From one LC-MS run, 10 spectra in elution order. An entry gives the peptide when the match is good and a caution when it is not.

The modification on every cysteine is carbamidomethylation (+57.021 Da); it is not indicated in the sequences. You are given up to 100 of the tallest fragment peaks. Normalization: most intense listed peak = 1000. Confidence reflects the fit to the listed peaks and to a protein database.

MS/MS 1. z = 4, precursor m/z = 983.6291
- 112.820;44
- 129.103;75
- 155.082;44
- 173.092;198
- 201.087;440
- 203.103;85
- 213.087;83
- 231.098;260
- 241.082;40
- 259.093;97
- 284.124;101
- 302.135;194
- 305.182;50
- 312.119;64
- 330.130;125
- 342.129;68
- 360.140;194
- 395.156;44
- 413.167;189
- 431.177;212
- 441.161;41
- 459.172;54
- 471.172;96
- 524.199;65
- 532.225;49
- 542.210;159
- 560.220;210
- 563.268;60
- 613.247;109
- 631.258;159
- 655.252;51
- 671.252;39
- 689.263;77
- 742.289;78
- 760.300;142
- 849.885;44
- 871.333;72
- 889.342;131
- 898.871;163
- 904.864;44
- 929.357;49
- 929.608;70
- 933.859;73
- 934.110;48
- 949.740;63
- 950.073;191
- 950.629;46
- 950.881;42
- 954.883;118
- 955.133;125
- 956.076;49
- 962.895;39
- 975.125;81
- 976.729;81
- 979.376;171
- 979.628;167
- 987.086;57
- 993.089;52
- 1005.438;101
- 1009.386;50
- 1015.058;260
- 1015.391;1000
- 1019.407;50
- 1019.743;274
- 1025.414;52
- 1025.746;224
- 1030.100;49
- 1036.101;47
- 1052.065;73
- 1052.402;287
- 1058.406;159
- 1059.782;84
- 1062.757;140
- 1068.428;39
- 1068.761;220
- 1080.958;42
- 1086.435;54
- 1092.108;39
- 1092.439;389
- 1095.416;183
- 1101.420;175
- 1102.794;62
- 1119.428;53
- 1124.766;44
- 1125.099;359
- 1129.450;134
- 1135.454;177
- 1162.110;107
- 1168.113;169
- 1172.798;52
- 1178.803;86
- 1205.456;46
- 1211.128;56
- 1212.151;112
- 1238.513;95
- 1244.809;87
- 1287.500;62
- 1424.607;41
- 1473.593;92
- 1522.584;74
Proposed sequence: AETEEAEEPEEDGEEHVCVSAS[+79.9663]KHS[+79.9663]PTEDEESAK (confidence 45%); AETEEAEEPEEDGEEHVCVS[+79.9663]ASKHS[+79.9663]PTEDEESAK (confidence 40%); other (confidence 15%)
These differ only in where the modification sits.
Protein: Microtubule-associated protein 1B (MAP1B, P46821)
Peak identities (top candidate): 201.087 b2, 1052.402 y18-NH3 2+, 1015.058 y26 3+, 431.177 b4, 560.220 b5, 173.092 a2, 302.135 b3, 360.140 internal ETE, 413.167 b4-H2O, 979.376 parent-NH3 4+, 979.628 parent-NH3 4+ iso1, 631.258 b6, 542.210 b5-H2O, 760.300 b7, 1129.450 y19 2+, 889.342 b8, 330.130 internal EEA, 613.247 b6-H2O, 284.124 b3-H2O, 1005.438 y9, 471.172 internal PEED, 742.289 b7-H2O, 129.103 y1-H2O, 871.333 b8-H2O, 342.129 internal ETE-H2O, 312.119 internal EEA-H2O, 1287.500 y33 3+, 563.268 y5, 459.172 internal EEAE, 655.252 y11 2+, 305.182 y3, 532.225 a5, 1124.766 y29 3+

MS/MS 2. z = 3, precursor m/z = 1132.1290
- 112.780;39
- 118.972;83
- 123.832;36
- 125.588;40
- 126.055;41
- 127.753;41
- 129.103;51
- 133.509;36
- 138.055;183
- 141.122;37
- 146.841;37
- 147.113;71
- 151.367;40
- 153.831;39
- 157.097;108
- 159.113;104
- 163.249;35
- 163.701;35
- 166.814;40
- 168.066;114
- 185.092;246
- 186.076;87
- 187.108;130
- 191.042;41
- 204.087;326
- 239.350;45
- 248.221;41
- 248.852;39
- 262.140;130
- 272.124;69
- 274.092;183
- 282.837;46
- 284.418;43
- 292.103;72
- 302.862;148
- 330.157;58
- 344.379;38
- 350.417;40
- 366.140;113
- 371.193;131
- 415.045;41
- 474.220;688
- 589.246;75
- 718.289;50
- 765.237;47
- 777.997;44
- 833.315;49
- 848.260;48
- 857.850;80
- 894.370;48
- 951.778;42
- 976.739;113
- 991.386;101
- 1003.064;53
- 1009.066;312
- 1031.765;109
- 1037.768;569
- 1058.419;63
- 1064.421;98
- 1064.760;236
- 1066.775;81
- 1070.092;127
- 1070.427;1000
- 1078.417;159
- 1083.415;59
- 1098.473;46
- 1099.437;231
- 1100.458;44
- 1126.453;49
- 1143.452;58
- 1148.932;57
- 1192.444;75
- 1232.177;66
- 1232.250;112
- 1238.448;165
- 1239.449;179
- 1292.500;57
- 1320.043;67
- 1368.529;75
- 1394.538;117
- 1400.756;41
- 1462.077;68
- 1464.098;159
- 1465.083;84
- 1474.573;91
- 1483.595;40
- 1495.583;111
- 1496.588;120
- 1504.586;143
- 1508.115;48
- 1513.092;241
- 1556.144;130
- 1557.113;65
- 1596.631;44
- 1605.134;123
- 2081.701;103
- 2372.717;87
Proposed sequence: VSPSPSQESLSSS[+79.9663]KSDTDTGVCSGTDEDPDDK (confidence 25%); VSPSPSQESLSSSKS[+79.9663]DTDTGVCSGTDEDPDDK (confidence 25%); VSPSPSQESLSS[+79.9663]SKSDTDTGVCSGTDEDPDDK (confidence 20%); VSPSPSQESLSSSKSDT[+79.9663]DTGVCSGTDEDPDDK (confidence 10%); other (confidence 20%)
These differ only in where the modification sits.
Peak identities (top candidate): 474.220 y4, 1099.437 y21-H3PO4 2+, 1239.449 y11 iso1, 1238.448 y11, 1078.417 y10, 371.193 b4, 187.108 b2, 262.140 y2, 1070.092 y30 3+, 1496.588 y14 iso1, 1394.538 y13, 1495.583 y14, 159.113 a2, 991.386 y9, 589.246 y5, 147.113 y1, 272.124 internal SPS, 129.103 y1-H2O, 718.289 y6, 833.315 y7, 1126.453 parent-NH3 3+

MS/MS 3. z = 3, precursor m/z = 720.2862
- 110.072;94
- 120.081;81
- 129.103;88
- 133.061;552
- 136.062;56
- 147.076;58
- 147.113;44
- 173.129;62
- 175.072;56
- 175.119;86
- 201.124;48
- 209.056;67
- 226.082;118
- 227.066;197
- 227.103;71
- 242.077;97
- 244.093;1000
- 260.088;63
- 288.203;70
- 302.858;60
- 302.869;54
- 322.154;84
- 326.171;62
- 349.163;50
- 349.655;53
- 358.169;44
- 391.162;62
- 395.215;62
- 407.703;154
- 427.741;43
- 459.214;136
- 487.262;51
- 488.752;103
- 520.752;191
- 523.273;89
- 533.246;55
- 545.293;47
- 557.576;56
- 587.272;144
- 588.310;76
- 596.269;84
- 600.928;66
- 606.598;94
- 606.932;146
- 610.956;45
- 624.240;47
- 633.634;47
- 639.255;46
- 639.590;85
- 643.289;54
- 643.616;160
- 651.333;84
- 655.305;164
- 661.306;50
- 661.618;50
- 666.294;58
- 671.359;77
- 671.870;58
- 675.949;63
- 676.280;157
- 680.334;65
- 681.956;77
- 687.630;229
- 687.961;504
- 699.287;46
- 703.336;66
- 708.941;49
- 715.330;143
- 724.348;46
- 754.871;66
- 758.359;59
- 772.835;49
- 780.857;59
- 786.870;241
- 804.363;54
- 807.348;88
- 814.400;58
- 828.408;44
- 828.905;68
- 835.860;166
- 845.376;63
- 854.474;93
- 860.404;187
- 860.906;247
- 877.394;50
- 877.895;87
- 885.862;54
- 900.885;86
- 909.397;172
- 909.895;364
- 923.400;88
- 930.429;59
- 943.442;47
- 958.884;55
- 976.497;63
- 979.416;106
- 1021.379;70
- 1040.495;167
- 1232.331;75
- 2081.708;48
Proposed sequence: DQFGS[+79.9663]SHS[+79.9663]LPEVQQHM[+15.9949]R (confidence 75%); DQFGSS[+79.9663]HS[+79.9663]LPEVQQHM[+15.9949]R (confidence 20%); DQFGS[+79.9663]S[+79.9663]HSLPEVQQHM[+15.9949]R (confidence 5%)
These differ only in where the modification sits.
Protein: Protein piccolo (PCLO, Q9Y6V0)
Peak identities (top candidate): 244.093 b2, 687.961 parent-H3PO4 3+ iso1, 909.895 y15-H3PO4 2+ iso1, 687.630 parent-H3PO4 3+, 227.066 b2-NH3, 520.752 y8 2+, 909.397 y15-H3PO4 2+, 1040.495 y8, 835.860 y14-H3PO4 2+, 407.703 y6 2+, 587.272 y4, 715.330 y5, 459.214 y3, 226.082 b2-H2O, 488.752 y8-CH4SO 2+, 110.072 imm H, 523.273 y4-CH4SO, 807.348 y13-H3PO4 2+, 175.119 y1, 639.590 y15 3+ iso1, 322.154 y2, 651.333 y5-CH4SO, 120.081 imm F, 1021.379 b9-H3PO4, 680.334 y11-H3PO4 2+, 976.497 y8-CH4SO, 391.162 b3, 326.171 y5-CH4SO 2+, 395.215 y3-CH4SO, 814.400 y6, 349.655 y5-NH3 2+, 772.835 y12 2+, 624.240 b11-H3PO4 2+, 943.442 y7, 639.255 y15 3+, 358.169 y5 2+

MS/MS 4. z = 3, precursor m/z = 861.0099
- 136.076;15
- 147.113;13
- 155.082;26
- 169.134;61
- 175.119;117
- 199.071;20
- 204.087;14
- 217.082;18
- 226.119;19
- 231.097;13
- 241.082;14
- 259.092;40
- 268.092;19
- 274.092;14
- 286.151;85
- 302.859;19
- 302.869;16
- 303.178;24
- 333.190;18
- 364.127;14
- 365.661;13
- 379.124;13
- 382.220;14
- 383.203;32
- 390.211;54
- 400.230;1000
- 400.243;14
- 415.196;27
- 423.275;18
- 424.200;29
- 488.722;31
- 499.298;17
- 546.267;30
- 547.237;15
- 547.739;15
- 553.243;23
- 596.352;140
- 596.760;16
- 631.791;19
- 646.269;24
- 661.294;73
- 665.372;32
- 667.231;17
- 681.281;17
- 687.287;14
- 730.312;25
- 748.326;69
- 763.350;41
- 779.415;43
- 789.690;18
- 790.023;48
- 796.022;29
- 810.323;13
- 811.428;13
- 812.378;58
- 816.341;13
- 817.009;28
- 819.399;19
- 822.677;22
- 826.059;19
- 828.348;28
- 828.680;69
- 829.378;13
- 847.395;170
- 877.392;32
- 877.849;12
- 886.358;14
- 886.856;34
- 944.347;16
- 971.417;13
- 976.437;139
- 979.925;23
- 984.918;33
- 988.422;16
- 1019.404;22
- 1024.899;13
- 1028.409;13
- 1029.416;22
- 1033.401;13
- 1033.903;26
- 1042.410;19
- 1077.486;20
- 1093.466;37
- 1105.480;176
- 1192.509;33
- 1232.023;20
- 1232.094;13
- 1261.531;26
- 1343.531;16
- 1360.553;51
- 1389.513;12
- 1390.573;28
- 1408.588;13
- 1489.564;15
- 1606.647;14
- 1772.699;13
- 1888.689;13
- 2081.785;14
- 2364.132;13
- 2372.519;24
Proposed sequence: REPYDSVEESS[+79.9663]ESENS[+79.9663]PVPQR (confidence 80%); REPYDSVEESSES[+79.9663]ENS[+79.9663]PVPQR (confidence 20%)
These differ only in where the modification sits.
Protein: Protein piccolo (PCLO, Q9Y6V0)
Peak identities (top candidate): 400.230 y3, 1105.480 b9, 847.395 b7, 596.352 y5, 976.437 b8, 175.119 y1, 286.151 b2, 661.294 b5, 828.680 parent-H3PO4 3+ iso1, 748.326 b6, 390.211 y7-H3PO4 2+, 779.415 y7-H3PO4, 763.350 y6, 259.092 internal EE, 1093.466 y9, 1192.509 b10, 877.392 y7, 383.203 b3, 665.372 y6-H3PO4, 488.722 b8 2+, 546.267 b4, 424.200 b7 2+, 828.348 parent-H3PO4 3+, 1390.573 b12-H3PO4, 415.196 b7-H2O 2+, 1261.531 b11-H3PO4, 730.312 b6-H2O, 303.178 y2, 646.269 y11-H3PO4 2+, 553.243 b9 2+, 1077.486 a9, 199.071 internal ES-H2O, 226.119 internal PQ, 1042.410 b18-H3PO4 2+, 819.399 a7, 333.190 y6-H3PO4 2+, 217.082 internal ES, 499.298 y4, 944.347 b16-H3PO4 2+, 988.422 y8-H2O, 596.760 b10 2+, 547.739 y9 2+ iso1, 136.076 imm Y, 547.237 y9 2+, 364.127 internal S[+79.9663]PV, 382.220 y3-H2O, 241.082 internal EE-H2O, 1606.647 b14-H3PO4, 231.097 internal EE-CO, 829.378 b7-H2O, 365.661 b6-H2O 2+, 1389.513 y11

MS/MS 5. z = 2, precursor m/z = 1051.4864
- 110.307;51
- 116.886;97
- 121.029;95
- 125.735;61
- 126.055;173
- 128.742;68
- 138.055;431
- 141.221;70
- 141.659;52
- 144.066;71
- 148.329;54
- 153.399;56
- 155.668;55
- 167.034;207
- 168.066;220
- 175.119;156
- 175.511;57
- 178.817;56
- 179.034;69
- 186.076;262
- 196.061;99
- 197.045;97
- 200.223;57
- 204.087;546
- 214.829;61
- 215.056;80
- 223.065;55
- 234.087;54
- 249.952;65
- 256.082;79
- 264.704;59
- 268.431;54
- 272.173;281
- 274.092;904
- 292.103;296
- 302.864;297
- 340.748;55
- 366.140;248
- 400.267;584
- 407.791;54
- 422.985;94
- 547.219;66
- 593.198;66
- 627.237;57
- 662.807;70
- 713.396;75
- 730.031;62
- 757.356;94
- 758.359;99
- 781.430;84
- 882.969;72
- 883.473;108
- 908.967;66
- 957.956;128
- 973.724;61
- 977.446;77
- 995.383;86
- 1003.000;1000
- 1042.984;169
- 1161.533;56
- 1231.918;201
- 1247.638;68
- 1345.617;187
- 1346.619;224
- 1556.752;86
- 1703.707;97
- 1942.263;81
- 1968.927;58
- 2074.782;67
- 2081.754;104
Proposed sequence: MGPSSSPIPSPSPS[+79.9663]PTDPKR (confidence 85%); other (confidence 15%)
Modifications: phosphorylation on S14 | Precursor mass error: +1.5 ppm | Cleavages seen: 7 of 19 | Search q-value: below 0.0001 | Protein: Protein kinase C gamma type (PRKCG, P05129)
Peak identities: 400.267 y3, 1346.619 y12 iso1, 1345.617 y12, 175.119 y1, 757.356 b8, 977.446 y8, 713.396 y6, 1247.638 y12-H3PO4, 547.219 b6, 1161.533 y10

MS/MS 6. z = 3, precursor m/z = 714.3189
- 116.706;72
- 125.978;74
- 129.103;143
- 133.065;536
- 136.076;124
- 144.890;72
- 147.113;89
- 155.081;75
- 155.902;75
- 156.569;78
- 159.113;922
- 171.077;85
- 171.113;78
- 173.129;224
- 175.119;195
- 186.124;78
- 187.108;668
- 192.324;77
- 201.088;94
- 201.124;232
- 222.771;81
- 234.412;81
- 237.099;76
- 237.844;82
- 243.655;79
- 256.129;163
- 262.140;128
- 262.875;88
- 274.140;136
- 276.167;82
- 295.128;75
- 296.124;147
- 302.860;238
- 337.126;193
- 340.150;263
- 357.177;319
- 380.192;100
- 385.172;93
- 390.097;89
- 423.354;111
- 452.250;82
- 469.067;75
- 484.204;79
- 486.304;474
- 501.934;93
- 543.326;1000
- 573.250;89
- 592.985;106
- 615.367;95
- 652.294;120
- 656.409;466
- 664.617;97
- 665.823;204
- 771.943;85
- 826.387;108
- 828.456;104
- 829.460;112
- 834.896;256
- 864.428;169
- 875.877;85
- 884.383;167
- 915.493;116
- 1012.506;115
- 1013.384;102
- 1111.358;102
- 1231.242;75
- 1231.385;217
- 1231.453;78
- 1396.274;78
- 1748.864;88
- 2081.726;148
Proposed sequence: SVSTPSEAGS[+79.9663]QDSGDLGPLTR (confidence 50%); SVSTPSEAGSQDS[+79.9663]GDLGPLTR (confidence 25%); SVSTPS[+79.9663]EAGSQDSGDLGPLTR (confidence 20%)
These differ only in where the modification sits.
Protein: Cytoplasmic dynein 1 intermediate chain 1 (DYNC1I1, O14576)
Peak identities (top candidate): 543.326 y5, 159.113 a2, 187.108 b2, 486.304 y4, 656.409 y6, 357.177 b4-H2O, 834.896 y17-H3PO4 2+, 175.119 y1, 256.129 b3-H2O, 274.140 b3, 915.493 y9, 1012.506 y10-H2O, 829.460 y8 iso1, 828.456 y8, 201.088 internal EA, 385.172 internal PSEA, 276.167 y2, 243.655 y4 2+, 186.124 y3-H2O 2+, 171.113 internal LG, 155.081 internal GP

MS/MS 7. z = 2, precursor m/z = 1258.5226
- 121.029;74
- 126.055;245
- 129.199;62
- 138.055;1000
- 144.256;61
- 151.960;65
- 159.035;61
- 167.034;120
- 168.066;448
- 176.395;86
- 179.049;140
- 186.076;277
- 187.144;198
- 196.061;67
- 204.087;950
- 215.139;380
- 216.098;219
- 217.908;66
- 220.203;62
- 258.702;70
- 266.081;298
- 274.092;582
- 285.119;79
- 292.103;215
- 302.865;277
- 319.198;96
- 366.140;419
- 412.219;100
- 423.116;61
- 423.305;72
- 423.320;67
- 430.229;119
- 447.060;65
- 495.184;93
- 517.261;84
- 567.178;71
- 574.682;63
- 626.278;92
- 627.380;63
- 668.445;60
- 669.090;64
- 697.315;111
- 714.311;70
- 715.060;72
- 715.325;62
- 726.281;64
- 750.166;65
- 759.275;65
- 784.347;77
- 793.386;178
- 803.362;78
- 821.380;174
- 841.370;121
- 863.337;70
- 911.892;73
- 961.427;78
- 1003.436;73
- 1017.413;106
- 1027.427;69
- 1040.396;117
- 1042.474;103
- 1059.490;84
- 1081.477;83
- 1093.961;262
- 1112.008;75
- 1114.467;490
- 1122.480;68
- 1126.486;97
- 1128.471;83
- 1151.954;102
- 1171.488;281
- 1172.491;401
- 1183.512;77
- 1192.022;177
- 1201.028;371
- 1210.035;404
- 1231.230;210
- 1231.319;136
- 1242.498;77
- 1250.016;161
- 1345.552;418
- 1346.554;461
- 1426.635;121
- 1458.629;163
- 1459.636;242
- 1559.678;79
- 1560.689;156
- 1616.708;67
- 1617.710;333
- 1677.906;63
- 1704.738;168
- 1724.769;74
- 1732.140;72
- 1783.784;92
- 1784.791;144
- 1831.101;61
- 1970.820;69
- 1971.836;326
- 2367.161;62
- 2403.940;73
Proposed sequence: TLSQSS[+79.9663]ESGTLSSGPPGHTMEVSC (confidence 60%); TLSQSSES[+79.9663]GTLSSGPPGHTMEVSC (confidence 35%)
These differ only in where the modification sits.
Protein: Protein NDRG2 (NDRG2, Q9UN36)
Peak identities (top candidate): 1114.467 y10, 1346.554 b13 iso1, 1345.552 b13, 1172.491 b11 iso1, 215.139 b2, 266.081 y2, 1171.488 b11, 1459.636 y14 iso1, 187.144 a2, 1458.629 y14, 1250.016 parent-NH3 2+, 179.049 y1, 430.229 b4, 1040.396 b10-H2O, 1017.413 y9, 412.219 b4-H2O, 517.261 b5, 1559.678 y15, 863.337 y7, 1616.708 y16, 726.281 y6, 715.325 b7-H3PO4

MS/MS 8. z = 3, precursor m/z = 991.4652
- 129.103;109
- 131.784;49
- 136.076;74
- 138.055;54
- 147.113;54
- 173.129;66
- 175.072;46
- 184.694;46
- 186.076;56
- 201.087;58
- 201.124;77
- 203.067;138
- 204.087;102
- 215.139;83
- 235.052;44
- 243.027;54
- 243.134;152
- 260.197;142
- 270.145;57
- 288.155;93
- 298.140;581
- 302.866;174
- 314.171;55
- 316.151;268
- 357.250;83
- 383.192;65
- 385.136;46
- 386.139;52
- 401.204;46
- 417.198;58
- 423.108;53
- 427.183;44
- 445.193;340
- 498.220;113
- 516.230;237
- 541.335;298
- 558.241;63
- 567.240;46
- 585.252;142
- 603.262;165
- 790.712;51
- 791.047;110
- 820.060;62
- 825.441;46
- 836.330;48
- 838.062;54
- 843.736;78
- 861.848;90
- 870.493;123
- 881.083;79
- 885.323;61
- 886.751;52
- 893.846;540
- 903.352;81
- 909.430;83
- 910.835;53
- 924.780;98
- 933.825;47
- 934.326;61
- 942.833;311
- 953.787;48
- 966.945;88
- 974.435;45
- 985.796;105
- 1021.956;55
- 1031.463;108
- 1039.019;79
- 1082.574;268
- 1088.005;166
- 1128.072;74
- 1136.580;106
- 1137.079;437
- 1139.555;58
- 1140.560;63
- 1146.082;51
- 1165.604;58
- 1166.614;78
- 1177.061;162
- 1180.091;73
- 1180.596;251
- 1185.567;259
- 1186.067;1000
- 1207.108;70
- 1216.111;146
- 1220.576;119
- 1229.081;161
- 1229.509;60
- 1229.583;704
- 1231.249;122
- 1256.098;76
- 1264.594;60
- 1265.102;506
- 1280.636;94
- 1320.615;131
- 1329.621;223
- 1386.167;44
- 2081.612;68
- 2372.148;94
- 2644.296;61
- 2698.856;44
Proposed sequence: DSLEASPVLEDNSSHKT[+79.9663]PDSLEPSPLK (confidence 80%); other (confidence 20%)
Peak identities: 298.140 b3-H2O, 445.193 b4, 541.335 y5, 316.151 b3, 1082.574 y10, 1185.567 y21 2+, 516.230 b5, 603.262 b6, 1177.061 y21-NH3 2+, 1229.081 y22 2+, 260.197 y2, 585.252 b6-H2O, 203.067 b2, 1320.615 y24-NH3 2+, 870.493 y8, 1220.576 y22-NH3 2+, 498.220 b5-H2O, 129.103 y1-H2O, 1136.580 y21-H3PO4 2+, 985.796 parent-NH3 3+, 288.155 a3, 357.250 y3, 1166.614 y11-H3PO4 iso1, 1256.098 y23-NH3 2+, 1180.091 y22-H3PO4 2+, 1264.594 y23 2+, 417.198 a4, 1165.604 y11-H3PO4, 1021.956 y18-H2O 2+, 314.171 internal LEA, 147.113 y1, 401.204 internal SLEA, 175.072 a2, 427.183 b4-H2O

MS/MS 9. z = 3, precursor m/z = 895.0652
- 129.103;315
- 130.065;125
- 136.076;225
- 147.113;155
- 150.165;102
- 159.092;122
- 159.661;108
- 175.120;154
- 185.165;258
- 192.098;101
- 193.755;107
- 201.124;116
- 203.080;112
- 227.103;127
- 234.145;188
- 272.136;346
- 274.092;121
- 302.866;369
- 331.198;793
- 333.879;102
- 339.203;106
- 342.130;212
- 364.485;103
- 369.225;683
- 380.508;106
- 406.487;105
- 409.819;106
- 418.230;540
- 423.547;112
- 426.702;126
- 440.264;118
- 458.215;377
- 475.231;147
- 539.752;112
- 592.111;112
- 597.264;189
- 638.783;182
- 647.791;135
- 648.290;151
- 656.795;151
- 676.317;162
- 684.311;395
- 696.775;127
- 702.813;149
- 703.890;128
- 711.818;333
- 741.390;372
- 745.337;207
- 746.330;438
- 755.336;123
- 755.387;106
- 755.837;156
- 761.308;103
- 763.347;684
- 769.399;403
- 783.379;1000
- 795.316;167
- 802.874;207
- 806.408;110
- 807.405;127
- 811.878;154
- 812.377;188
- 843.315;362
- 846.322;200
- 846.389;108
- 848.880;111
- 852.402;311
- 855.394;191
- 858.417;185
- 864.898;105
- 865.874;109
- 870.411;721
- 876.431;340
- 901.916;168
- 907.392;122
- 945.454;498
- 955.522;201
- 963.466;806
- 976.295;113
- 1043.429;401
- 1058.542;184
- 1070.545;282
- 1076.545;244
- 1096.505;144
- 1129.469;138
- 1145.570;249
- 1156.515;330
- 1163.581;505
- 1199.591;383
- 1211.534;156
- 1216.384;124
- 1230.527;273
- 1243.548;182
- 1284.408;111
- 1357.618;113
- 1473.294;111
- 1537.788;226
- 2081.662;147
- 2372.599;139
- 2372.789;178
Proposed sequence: DRWPEVSPEDT[+79.9663]QSLSLSEESPSK (confidence 85%); DRWPEVS[+79.9663]PEDTQSLSLSEESPSK (confidence 10%)
These differ only in where the modification sits.
Modifications: phosphorylation on T11 | Precursor mass error: +1.5 ppm | Cleavages seen: 18 of 22 | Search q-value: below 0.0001 | Protein: Microtubule-associated protein 1A (MAP1A, P78559)
Peak identities (top candidate): 783.379 b6, 963.466 y9, 331.198 y3, 870.411 b7, 763.347 y7, 418.230 y4, 1163.581 y11, 945.454 y9-H2O, 684.311 b5, 458.215 b3, 272.136 b2, 876.431 y8, 711.818 b12-H3PO4 2+, 129.103 y1-H2O, 852.402 b7-H2O, 1145.570 y11-H2O, 1076.545 y10, 342.130 internal PED, 745.337 y7-H2O, 855.394 b15-H3PO4 2+, 597.264 b10-H2O 2+, 234.145 y2, 812.377 b14-H3PO4 2+ iso1, 858.417 y8-H2O, 1058.542 y10-H2O, 901.916 y17-H3PO4 2+, 795.316 b13-H2O 2+, 676.317 y6, 1211.534 b10, 755.837 b13-H3PO4 2+ iso1, 147.113 y1, 811.878 b14-H3PO4 2+, 648.290 b11-H3PO4 2+ iso1, 475.231 b8-H2O 2+, 1096.505 b9, 647.791 b11-H3PO4 2+, 696.775 b11 2+, 227.103 internal PE, 426.702 b7-H2O 2+, 755.336 b13-H3PO4 2+, 159.092 imm W, 907.392 y16 2+, 201.124 internal SL, 539.752 b9-H2O 2+, 755.387 a6

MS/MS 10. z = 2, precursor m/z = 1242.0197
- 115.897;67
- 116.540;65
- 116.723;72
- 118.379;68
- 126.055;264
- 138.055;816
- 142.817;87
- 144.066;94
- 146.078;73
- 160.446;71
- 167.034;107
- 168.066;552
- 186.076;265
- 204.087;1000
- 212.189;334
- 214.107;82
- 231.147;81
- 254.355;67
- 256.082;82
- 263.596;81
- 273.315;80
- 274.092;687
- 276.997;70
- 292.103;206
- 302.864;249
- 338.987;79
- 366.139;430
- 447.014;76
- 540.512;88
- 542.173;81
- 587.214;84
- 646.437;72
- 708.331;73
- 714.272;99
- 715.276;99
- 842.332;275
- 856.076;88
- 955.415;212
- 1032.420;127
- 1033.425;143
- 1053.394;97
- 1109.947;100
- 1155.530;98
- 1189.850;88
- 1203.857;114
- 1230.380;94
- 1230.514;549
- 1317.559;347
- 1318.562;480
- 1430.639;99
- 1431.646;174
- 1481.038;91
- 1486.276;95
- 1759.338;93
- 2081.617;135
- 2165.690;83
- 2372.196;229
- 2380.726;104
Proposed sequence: [-17.0265]-QSYGES[+79.9663]PQLLSPTPTEGDQDDR (confidence 80%); [-17.0265]-QS[+79.9663]YGESPQLLSPTPTEGDQDDR (confidence 5%)
These differ only in where the modification sits.
Peak identities (top candidate): 1230.514 y11, 1318.562 y12 iso1, 1317.559 y12, 842.332 b8-H3PO4, 955.415 b9-H3PO4, 1033.425 y9 iso1, 1032.420 y9, 1430.639 y13, 714.272 b7-H3PO4, 1155.530 b11-H3PO4, 1053.394 b9

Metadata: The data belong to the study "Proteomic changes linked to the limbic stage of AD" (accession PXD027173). Species sampled: Homo sapiens. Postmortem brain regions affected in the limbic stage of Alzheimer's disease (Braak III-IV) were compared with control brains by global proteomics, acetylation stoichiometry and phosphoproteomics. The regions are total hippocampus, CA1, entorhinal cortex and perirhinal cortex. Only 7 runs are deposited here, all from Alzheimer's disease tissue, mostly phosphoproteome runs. Sample conditions: material: brain tissue, entorhinal cortex; clinical group: Alzheimer's disease (Braak stage III-IV); extract: Fe(III)-IMAC phosphopeptide enrichment. The sample was digested using trypsin. Precursors were fragmented using HCD; instrument: Q Exactive HF.